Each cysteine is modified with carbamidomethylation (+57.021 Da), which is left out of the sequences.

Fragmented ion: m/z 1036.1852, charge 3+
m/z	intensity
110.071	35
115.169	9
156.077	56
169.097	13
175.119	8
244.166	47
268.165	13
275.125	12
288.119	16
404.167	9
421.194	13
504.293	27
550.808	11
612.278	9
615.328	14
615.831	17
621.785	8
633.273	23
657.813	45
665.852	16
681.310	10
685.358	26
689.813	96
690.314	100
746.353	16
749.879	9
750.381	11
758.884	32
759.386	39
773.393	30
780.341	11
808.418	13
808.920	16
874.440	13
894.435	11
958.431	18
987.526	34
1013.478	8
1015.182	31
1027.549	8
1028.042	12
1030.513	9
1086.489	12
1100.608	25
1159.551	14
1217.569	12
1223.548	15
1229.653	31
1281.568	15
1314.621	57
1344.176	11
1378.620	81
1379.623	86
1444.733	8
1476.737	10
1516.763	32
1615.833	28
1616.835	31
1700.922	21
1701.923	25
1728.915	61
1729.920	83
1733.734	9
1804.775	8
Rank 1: SRIFPGDTILETGEVIPPM(ox)KEFPDQHH (99%)
Formula: C139H212N36O43S
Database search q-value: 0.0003
Protein match: NADH dehydrogenase [ubiquinone] 1 beta subcomplex subunit 6 (NDUFB6, O95139)
Position in protein: 102-128
Residues whose order the peaks leave open: S1-F4, P5-D7, G13-E14, P18-E21, P23-D24, Q25-H26
Ions assigned: [(110.071, "imm. H"), (156.077, "y1"), (275.125, "y2-H2O"), (288.119, "internal ETG"), (404.167, "y3-NH3"), (421.194, "y3"), (504.293, "b4"), (550.808, "b10(2+)"), (615.328, "b11(2+)"), (615.831, "b11(2+) 13C"), (633.273, "y5"), (657.813, "y11-CH4SO(2+)"), (665.852, "b12(2+)"), (685.358, "b13-H2O(2+)"), (689.813, "y11(2+)"), (690.314, "y11(2+) 13C"), (746.353, "y12(2+)"), (749.879, "b14-H2O(2+)"), (750.381, "b14-H2O(2+) 13C"), (758.884, "b14(2+)"), (759.386, "b14(2+) 13C"), (773.393, "b7"), (780.341, "y6"), (808.418, "b15(2+)"), (808.920, "b15(2+) 13C"), (874.440, "b8"), (987.526, "b9"), (1030.513, "precursor-NH3(3+)"), (1100.608, "b10"), (1217.569, "y10-CH4SO"), (1229.653, "b11"), (1281.568, "y10"), (1314.621, "y11-CH4SO"), (1378.620, "y11"), (1379.623, "y11 13C"), (1516.763, "b14"), (1615.833, "b15"), (1616.835, "b15 13C"), (1700.922, "a16"), (1701.923, "a16 13C"), (1728.915, "b16"), (1729.920, "b16 13C")]

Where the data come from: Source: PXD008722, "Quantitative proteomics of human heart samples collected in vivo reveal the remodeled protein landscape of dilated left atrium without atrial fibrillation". Species sampled: Homo sapiens. Conditions of this sample: material: right atrium biopsy; clinical group: mitral valve regurgitation; fraction: 10. enzyme=trypsin. Mass spectrometer: Q Exactive. Fragmentation method: HCD.